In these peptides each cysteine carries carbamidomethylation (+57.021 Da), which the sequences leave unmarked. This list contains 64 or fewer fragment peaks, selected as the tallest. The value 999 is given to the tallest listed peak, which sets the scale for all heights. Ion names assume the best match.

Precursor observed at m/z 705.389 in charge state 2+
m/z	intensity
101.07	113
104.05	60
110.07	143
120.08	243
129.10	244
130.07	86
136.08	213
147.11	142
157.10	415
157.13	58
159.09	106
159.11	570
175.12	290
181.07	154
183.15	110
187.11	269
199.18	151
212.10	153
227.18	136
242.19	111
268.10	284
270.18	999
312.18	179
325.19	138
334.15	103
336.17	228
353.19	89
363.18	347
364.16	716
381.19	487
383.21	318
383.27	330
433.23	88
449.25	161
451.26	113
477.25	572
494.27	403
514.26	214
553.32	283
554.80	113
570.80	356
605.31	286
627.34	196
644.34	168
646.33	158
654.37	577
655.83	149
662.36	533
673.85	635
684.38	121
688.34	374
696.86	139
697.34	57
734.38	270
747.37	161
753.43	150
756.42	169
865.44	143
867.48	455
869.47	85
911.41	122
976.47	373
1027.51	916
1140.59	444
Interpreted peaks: 175.12: y1 | 312.18: y2 | 383.21: y3 | 553.32: y5 | 654.37: y6 | 753.43: y7 | 867.48: y8 | 1027.51: y9 | 514.26: y9^2+ | 1140.59: y10 | 570.80: y10^2+ | 157.10: b1 | 270.18: b2 | 383.27: b3 | 129.10: a1 | 242.19: a2 | 199.18: internal II-CO | 227.18: internal II | 110.07: imm. H
Leading candidate: (+43.01)-LIICNVTGIAHR
Confidence: 99%
Elemental formula: C60H104N20O17S
Monoisotopic mass: 1408.7609 Da
Backbone bonds with an ion: 10 of 11
Precursor neutral mass: 1408.763 Da

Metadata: The sample was sourced from Homo sapiens. Sample conditions: strain: U2OS; treatment: hydroxyurea; time: 2 h; extract: His10-SUMO-2 conjugate purification (denaturing). enzyme=trypsin. Tandem mass spectra were obtained by HCD.